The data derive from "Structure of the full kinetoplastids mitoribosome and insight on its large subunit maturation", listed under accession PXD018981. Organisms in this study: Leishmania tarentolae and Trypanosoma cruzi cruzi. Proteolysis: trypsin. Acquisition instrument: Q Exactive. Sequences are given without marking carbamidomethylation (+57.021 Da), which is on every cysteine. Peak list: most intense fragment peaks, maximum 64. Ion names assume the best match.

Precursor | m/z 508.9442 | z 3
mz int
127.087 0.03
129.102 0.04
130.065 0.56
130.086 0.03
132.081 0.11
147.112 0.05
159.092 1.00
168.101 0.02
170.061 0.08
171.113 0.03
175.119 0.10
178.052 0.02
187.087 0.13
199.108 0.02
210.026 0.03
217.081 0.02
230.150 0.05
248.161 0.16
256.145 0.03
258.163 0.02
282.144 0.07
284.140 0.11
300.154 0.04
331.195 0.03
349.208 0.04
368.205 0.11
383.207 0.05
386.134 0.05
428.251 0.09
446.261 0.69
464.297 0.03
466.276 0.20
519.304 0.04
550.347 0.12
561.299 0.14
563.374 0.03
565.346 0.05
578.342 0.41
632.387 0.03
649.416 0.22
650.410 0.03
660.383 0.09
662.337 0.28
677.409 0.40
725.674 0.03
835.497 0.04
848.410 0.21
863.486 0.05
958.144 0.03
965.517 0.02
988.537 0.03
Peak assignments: 129.102: y_1-H2O, 130.086: y_1-NH3, 147.112: y_1, 159.092: immonium W, 171.113: int(PT-CO), 199.108: int(PT), 217.081: int(TD), 230.150: y_2-H2O, 248.161: y_2, 282.144: int(PTT-H2O), 300.154: int(PTT), 331.195: y_3-H2O, 349.208: y_3, 368.205: b_3, 428.251: y_4-H2O, 446.261: y_4, 464.297: int(PRPL), 550.347: a_5, 578.342: b_5, 649.416: a_6, 660.383: b_6-NH3, 662.337: y_6, 677.409: b_6, 835.497: a_7, 848.410: y_7, 863.486: b_7
Interpretation: NPRPLVWTDPTTK (0.99)
PTMs: none | Molecular formula: C69H109N19O20 | Precursor mass error: +0.7 ppm | Explained intensity: 69% | Backbone bonds with an ion: 8 of 12 | Observed mass: 1523.811 Da | Order taken from the database: N1-R3, P4-L5, T8-D9